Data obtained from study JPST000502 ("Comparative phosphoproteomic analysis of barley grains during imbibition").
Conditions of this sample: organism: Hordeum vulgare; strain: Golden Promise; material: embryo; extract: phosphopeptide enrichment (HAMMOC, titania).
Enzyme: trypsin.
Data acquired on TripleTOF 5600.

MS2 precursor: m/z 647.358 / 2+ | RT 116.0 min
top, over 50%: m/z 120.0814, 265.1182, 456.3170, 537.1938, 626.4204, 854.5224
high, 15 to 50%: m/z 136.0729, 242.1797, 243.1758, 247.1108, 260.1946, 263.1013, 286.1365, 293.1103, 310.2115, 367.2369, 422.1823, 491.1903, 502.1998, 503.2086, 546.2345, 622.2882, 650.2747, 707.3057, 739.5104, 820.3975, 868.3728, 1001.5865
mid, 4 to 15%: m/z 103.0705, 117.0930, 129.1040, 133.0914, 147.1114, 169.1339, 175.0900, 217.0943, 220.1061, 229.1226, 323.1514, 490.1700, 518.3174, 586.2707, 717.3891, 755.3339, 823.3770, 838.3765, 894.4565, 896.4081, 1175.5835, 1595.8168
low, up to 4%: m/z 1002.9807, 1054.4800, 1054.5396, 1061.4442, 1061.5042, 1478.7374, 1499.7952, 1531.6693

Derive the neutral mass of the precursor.
M = (m/z − 1.00728) × 2 = 1292.701 Da.

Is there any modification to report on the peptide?
No reportable modification.

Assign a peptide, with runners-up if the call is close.
EYFDLGLPVIK
Assignment confidence: 0.99

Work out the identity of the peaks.
456.32 = y4, 626.42 = y6, 537.19 = b4-H2O, 265.12 = a2, 854.52 = y8, 120.08 = imm. F, 263.10 = int. FD, 1001.59 = y9, 260.19 = y2, 739.51 = y7, 136.07 = imm. Y, 707.31 = b6-H2O, 820.40 = b7-H2O, 286.14 = int. DLG, 293.11 = b2, 310.21 = int. LPV, 650.27 = b5-H2O, 147.11 = y1, 838.38 = b7

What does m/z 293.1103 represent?
The peak at m/z 293.1103 comes from b2, that is, the first 2 residues (EY), charge 1+.

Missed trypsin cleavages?
Count: 0.

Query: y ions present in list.
y1, y2, y4, y6, y7, y8 and y9.

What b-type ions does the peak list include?
b2 and b7.